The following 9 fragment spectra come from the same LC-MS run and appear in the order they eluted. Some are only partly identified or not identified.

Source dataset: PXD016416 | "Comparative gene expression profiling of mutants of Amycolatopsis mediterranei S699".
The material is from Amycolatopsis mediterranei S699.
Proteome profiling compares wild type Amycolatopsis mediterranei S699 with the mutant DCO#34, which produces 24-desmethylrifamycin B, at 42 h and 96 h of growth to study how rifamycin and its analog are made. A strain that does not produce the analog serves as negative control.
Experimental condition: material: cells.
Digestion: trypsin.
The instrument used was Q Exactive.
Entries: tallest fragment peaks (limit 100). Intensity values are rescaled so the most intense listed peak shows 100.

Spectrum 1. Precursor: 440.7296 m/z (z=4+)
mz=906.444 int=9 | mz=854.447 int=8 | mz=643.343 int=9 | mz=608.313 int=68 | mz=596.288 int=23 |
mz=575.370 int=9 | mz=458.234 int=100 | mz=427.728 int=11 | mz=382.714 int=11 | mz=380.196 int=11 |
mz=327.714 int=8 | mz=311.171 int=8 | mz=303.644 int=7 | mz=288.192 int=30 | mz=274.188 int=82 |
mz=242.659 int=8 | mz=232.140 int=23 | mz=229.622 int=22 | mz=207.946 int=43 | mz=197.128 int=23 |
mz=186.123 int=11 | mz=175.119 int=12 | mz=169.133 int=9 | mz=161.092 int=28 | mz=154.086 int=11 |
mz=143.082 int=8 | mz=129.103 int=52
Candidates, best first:
* TSGGRHPVNPNGKPEGR (prob. 0.90)
Formula: C72H118N28O24
Monoisotopic mass: 1758.8874 Da
Bond coverage: 6 of 16
Protein match: Large ribosomal subunit protein uL2 (rplB, A0A9R0NRE5)
Fragment annotation: a2 (161.092), y1 (175.119), y4++ (229.622), y2 (232.140), int PVN (311.171), y8++ (427.728), y4 (458.234), b6 (596.288), y6 (643.343), y8 (854.447), b9 (906.444)

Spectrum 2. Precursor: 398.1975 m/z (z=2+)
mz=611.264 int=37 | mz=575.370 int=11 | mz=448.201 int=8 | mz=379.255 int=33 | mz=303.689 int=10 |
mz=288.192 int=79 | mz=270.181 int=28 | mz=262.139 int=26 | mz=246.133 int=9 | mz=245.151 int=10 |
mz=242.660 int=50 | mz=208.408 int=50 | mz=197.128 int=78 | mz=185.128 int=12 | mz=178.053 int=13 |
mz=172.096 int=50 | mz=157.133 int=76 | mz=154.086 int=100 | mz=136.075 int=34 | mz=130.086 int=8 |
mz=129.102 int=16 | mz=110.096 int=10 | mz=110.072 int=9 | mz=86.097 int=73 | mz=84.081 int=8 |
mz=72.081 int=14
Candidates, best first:
* ALYADDK (prob. 0.98)
Formula: C35H54N8O13
Monoisotopic mass: 794.3810 Da
Bond coverage: 3 of 6
Protein match: Amidohydrolase-related domain-containing protein (RAM_41475, A0A9R0P5U6)
Fragment annotation: imm. K-NH3 (84.081), imm. L/I (86.097), y1-H2O (129.102), y1-NH3 (130.086), imm. Y (136.075), a2 (157.133), b2 (185.128), y2 (262.139), y4 (448.201), y5 (611.264)

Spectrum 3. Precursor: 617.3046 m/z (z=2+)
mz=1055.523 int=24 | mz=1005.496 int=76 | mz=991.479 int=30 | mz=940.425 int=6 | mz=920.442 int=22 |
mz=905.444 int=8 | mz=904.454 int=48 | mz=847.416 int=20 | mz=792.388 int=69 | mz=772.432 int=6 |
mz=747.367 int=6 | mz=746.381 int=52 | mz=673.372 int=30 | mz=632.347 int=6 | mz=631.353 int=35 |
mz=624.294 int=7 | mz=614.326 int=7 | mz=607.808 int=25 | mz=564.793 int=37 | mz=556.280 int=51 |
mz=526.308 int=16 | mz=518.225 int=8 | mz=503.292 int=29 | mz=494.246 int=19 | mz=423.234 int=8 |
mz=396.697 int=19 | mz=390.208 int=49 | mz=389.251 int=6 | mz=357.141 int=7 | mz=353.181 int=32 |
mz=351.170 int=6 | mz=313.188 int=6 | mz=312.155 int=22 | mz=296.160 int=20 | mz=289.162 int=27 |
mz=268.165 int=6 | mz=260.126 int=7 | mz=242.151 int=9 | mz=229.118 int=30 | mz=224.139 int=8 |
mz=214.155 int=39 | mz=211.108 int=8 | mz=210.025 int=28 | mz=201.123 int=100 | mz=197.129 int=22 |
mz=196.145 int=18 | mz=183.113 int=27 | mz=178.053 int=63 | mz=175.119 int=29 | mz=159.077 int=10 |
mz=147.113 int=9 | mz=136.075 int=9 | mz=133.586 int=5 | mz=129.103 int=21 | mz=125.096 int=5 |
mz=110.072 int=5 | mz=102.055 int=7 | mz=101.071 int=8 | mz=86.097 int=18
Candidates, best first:
* EVTGTDQLTGGR (prob. 0.99)
Formula: C49H84N16O21
Monoisotopic mass: 1232.5997 Da
Bond coverage: 8 of 11
Protein match: Flavin-dependent oxidoreductase (RAM_03285, A0A9R0U621)
Fragment annotation: imm. L/I (86.097), imm. Q (101.071), a1 (102.055), int TG (159.077), y1 (175.119), a2 (201.123), b2-H2O (211.108), int QL-CO (214.155), b2 (229.118), int QL (242.151), int TGT (260.126), y3 (289.162), b3-H2O (312.155), y4 (390.208), y10-H2O++ (494.246), y5 (503.292), y6-NH3 (614.326), y6 (631.353), y7 (746.381), y9 (904.454), y10 (1005.496)

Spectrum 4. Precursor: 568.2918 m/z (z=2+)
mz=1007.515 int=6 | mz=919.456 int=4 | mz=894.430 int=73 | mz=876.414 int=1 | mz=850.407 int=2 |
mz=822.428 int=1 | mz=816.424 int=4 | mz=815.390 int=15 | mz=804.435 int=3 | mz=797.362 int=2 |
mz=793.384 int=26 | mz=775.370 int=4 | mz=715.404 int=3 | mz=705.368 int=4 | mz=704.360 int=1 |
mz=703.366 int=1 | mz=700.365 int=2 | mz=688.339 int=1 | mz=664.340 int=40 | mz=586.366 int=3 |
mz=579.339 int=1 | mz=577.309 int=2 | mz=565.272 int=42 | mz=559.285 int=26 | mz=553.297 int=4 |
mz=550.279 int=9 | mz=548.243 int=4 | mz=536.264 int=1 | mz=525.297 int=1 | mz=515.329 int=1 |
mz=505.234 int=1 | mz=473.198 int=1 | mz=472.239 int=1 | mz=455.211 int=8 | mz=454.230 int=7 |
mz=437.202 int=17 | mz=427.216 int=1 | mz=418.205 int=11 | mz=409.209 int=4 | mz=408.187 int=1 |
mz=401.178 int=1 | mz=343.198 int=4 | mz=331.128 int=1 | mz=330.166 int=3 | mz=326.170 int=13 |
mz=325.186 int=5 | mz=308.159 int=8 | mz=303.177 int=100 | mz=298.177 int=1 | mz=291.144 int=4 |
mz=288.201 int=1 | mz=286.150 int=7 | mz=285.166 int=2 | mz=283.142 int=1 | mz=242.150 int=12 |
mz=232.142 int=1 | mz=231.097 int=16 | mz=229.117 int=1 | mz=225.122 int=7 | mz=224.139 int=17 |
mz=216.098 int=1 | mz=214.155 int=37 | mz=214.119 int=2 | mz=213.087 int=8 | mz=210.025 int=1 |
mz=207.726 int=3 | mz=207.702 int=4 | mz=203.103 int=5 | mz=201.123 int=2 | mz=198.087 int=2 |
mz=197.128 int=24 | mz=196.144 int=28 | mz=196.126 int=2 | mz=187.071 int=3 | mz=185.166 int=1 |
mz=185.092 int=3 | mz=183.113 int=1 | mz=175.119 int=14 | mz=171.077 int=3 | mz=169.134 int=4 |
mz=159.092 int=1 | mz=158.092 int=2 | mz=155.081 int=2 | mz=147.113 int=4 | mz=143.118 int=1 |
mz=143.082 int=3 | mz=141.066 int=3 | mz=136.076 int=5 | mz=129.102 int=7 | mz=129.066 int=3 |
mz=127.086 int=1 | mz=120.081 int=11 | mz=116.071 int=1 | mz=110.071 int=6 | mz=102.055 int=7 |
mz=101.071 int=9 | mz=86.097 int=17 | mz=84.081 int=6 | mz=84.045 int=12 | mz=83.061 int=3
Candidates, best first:
* QLTEVFDQR (prob. 0.99)
Formula: C49H78N14O17
Monoisotopic mass: 1134.5669 Da
Bond coverage: 8 of 8
Protein match: Luciferase family protein (RAM_01125, A0A9R0NQE7)
Fragment annotation: imm. E-H2O (84.045), imm. L/I (86.097), a1 (101.071), imm. E (102.055), imm. F (120.081), y1-NH3 (158.092), y1 (175.119), int EV-CO (201.123), int TE-CO (203.103), int TE-H2O (213.087), a2 (214.155), b2-H2O (224.139), b2-NH3 (225.122), int EV (229.117), int TE (231.097), b2 (242.150), y4++ (283.142), y2-H2O (285.166), y2-NH3 (286.150), y2 (303.177), b3-H2O (325.186), b3-NH3 (326.170), int TEV (330.166), b3 (343.198), y3-NH3 (401.178), y3 (418.205), b4-H2O (454.230), b4-NH3 (455.211), b4 (472.239), y4-NH3 (548.243), b5-H2O (553.297), p-H2O++ (559.285), y4 (565.272), y5 (664.340), b6-H2O (700.365), y6-H2O (775.370), y6 (793.384), b7-H2O (815.390), y7-H2O (876.414), y7 (894.430), y8 (1007.515)

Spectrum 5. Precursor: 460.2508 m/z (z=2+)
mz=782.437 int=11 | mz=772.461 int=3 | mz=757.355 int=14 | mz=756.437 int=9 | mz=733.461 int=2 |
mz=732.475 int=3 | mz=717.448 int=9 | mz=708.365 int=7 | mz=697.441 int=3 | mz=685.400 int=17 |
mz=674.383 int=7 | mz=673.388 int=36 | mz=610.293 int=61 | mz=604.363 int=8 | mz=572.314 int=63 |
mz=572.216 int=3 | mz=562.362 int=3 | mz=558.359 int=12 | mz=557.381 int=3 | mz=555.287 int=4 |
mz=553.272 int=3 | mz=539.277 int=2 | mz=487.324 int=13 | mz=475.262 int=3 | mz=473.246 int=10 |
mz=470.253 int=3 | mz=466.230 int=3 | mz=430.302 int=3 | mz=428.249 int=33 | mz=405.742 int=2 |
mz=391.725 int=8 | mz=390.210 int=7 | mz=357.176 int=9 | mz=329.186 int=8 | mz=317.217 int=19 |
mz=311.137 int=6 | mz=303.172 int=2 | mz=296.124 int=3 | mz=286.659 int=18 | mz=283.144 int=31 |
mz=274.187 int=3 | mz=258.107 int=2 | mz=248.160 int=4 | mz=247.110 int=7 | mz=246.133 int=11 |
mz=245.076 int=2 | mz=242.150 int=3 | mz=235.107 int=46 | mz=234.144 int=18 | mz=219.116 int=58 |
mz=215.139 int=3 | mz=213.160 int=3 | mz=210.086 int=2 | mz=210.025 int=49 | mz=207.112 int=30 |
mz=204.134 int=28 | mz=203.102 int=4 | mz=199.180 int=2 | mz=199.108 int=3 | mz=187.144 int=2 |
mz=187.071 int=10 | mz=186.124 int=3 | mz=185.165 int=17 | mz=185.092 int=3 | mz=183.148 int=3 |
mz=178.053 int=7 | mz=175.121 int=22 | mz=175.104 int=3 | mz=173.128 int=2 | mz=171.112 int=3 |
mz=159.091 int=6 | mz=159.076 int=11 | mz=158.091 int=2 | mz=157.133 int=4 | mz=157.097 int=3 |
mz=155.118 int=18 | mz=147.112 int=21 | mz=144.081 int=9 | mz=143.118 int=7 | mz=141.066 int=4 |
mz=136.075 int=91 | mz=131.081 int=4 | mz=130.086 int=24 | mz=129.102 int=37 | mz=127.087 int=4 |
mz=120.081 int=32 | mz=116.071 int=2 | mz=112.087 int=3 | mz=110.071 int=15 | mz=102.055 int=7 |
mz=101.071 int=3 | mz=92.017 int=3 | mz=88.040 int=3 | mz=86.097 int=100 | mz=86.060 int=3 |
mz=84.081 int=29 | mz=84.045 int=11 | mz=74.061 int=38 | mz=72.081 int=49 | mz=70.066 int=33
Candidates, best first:
* M[Oxidation]VDAGLLGK (prob. 0.99)
Formula: C39H70N10O13S
Monoisotopic mass: 918.4845 Da
Bond coverage: 8 of 8
Protein match: 3-hydroxybutyryl-CoA dehydrogenase (RAM_46290, A0A9R0P7E9)
Fragment annotation: imm. V (72.081), imm. K-NH3 (84.081), imm. L/I (86.097), imm. D (88.040), y1-H2O (129.102), y1-NH3 (130.086), y1 (147.112), y2-H2O (186.124), y2 (204.134), a2 (219.116), int AGL (242.150), b2 (247.110), y3 (317.217), int DAGL (357.176), p-CH4SO++ (428.249), y4 (430.302), y5 (487.324), y6 (558.359), y7 (673.388), y8 (772.461)

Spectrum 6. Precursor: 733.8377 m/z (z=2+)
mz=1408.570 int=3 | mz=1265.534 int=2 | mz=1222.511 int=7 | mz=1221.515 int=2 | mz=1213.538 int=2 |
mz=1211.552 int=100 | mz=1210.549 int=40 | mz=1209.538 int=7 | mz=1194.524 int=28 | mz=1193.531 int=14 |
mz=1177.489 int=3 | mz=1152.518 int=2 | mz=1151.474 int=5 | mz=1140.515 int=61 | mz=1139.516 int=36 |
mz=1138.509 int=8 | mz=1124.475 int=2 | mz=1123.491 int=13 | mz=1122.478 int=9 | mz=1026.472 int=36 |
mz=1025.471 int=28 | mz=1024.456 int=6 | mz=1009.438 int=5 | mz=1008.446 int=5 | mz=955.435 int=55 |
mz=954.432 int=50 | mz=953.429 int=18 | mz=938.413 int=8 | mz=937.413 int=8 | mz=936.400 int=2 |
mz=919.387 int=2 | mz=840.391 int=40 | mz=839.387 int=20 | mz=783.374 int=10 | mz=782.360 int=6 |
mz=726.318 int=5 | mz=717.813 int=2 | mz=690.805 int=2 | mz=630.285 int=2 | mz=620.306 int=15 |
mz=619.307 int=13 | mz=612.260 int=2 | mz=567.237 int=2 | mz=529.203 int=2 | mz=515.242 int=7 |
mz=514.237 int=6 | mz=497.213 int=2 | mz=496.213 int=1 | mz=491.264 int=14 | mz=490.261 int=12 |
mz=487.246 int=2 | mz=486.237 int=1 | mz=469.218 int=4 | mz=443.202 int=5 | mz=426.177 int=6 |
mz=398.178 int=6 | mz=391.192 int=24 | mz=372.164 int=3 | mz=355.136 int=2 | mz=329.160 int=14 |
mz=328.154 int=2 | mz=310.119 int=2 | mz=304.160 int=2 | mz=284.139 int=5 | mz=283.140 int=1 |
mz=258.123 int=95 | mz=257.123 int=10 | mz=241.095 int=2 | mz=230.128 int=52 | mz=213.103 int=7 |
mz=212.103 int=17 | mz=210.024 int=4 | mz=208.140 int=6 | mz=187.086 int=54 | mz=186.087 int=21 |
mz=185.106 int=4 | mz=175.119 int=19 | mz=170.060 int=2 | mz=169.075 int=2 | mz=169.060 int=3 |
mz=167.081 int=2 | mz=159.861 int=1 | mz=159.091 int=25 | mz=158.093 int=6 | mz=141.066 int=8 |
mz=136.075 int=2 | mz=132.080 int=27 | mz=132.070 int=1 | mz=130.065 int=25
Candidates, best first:
* AWANANGYEVSER (prob. 0.98)
Formula: C63H91N19O22
Monoisotopic mass: 1465.6586 Da
Bond coverage: 11 of 12
Fragment annotation: imm. Y (136.075), y1-NH3 (158.093), imm. W (159.091), y1 (175.119), a2 (230.128), int ANA (257.123), b2 (258.123), y2 (304.160), b3 (329.160), int WAN (372.164), y3 (391.192), b4-NH3 (426.177), b4 (443.202), y4 (490.261), b5-NH3 (497.213), b5 (514.237), y5 (619.307), y6 (782.360), y7 (839.387), y8-NH3 (936.400), y8 (953.429), y10 (1138.509), y11 (1209.538)

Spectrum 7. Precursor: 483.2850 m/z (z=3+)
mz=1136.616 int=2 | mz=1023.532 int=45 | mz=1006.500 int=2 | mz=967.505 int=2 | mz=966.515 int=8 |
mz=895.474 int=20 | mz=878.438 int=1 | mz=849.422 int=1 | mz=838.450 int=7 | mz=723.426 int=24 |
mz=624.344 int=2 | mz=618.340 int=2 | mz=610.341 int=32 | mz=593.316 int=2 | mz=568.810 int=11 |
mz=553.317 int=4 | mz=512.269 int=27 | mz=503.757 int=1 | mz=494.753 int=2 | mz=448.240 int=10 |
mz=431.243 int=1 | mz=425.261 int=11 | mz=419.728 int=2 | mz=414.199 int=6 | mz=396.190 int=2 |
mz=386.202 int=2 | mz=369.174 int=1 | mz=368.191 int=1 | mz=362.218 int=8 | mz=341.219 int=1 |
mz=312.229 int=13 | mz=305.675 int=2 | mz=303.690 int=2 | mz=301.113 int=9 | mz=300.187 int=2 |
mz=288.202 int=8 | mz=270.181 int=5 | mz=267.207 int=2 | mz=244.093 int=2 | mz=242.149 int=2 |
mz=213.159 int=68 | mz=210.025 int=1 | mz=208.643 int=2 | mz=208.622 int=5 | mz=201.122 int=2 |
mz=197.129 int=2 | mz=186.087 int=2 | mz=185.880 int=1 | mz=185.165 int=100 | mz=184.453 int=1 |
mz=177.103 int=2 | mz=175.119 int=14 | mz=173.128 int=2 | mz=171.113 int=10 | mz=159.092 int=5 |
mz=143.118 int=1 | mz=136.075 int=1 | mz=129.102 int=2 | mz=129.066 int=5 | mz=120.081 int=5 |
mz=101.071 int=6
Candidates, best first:
* VLVIGAGDLGQHLR (prob. 0.99)
Formula: C64H110N20O18
Monoisotopic mass: 1446.8307 Da
Bond coverage: 12 of 13
Protein match: Phosphoglycerate dehydrogenase (RAM_08540, A0A9R0U729)
Fragment annotation: imm. Q (101.071), int GA (129.066), int IG-CO (143.118), int IG (171.113), y1 (175.119), a2 (185.165), int GQ (186.087), b2 (213.159), int IGA (242.149), int AGD (244.093), int VIG (270.181), y2 (288.202), int GAGD (301.113), y5++ (305.675), b3 (312.229), int VIGA (341.219), y6++ (362.218), int DLGQ (414.199), y7++ (419.728), y3 (425.261), y8++ (448.240), y10-NH3++ (503.757), y10++ (512.269), y4 (553.317), y11++ (568.810), y5-NH3 (593.316), y5 (610.341), y12++ (618.340), y6 (723.426), y7 (838.450), y8-NH3 (878.438), y8 (895.474), y9 (966.515), y10-NH3 (1006.500), y10 (1023.532), y11 (1136.616)

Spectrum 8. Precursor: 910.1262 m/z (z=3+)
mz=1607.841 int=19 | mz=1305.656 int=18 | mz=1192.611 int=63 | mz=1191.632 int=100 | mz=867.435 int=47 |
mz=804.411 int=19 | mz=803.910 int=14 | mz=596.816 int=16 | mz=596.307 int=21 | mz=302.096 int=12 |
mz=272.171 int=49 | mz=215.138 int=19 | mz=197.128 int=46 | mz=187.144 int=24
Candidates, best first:
* LTADDFSGTTISLTNPGGIGTNHSVPR (prob. 0.60)
Fragment annotation: a2 (187.144), b2-H2O (197.128), b2 (215.138), y2 (272.171), int ADD (302.096), y12++ (596.307), y16++ (803.910), y16++ iso1 (804.411), y8 (867.435), y12 (1191.632), y13 (1305.656)

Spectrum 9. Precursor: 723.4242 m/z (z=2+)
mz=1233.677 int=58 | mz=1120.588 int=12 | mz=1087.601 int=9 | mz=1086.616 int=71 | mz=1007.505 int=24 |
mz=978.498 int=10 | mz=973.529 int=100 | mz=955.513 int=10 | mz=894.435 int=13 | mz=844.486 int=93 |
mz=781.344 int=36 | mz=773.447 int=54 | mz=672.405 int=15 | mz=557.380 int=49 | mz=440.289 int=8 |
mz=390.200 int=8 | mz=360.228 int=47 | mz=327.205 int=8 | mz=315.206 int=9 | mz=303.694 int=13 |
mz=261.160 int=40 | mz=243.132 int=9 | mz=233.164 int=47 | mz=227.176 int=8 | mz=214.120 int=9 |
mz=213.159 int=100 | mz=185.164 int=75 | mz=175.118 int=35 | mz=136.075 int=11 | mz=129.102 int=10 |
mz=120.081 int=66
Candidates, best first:
* VLFLEATDAVLVR (prob. 0.99)
Formula: C67H112N16O19
Monoisotopic mass: 1444.8290 Da
Bond coverage: 8 of 12
Protein match: GlmZ(SRNA)-inactivating NTPase (RAM_14125, A0A9R0NVC5)
Fragment annotation: imm. F (120.081), y1 (175.118), a2 (185.164), b2 (213.159), int LF-CO (233.164), int LE (243.132), int LF (261.160), b3 (360.228), int FLE (390.200), y5 (557.380), y6 (672.405), y7 (773.447), y8 (844.486), y9-H2O (955.513), y9 (973.529), y10 (1086.616), y11 (1233.677)